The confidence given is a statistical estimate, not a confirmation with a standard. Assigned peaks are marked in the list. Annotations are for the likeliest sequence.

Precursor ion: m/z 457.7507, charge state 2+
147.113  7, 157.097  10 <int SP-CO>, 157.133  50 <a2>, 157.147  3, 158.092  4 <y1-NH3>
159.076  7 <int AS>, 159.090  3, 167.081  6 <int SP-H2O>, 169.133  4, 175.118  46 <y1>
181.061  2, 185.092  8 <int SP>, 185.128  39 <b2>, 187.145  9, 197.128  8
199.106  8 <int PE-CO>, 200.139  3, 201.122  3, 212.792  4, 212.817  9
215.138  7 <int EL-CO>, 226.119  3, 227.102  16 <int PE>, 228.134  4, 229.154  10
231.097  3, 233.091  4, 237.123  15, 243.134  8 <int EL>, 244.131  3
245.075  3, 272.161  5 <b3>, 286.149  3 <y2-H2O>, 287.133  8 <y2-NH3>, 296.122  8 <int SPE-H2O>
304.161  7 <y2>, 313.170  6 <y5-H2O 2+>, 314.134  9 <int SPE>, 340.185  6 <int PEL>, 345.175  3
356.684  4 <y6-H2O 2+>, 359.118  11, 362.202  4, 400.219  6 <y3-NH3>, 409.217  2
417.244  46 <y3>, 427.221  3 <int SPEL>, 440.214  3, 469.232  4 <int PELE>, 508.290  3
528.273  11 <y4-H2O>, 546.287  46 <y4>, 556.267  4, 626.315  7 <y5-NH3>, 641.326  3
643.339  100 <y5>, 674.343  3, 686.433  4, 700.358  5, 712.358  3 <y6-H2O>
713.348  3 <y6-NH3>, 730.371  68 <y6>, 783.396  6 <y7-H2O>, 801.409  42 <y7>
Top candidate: LASPELER [0.99]
Elemental formula: C39H67N11O14
Explained intensity: 81%
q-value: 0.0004
Precursor neutral mass: 913.487 Da

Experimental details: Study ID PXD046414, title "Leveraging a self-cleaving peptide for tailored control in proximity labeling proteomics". Sample origin: Homo sapiens. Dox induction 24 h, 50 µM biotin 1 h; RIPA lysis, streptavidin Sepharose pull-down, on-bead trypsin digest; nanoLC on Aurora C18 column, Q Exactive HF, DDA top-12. The sample: material: cells; extract: streptavidin pull-down of biotinylated proteins. Proteins were subjected to digestion with trypsin. Note that the instrument was Q Exactive HF. Peaks come from MaxQuant's processed lists, in which most multiply charged fragments are given as 1+.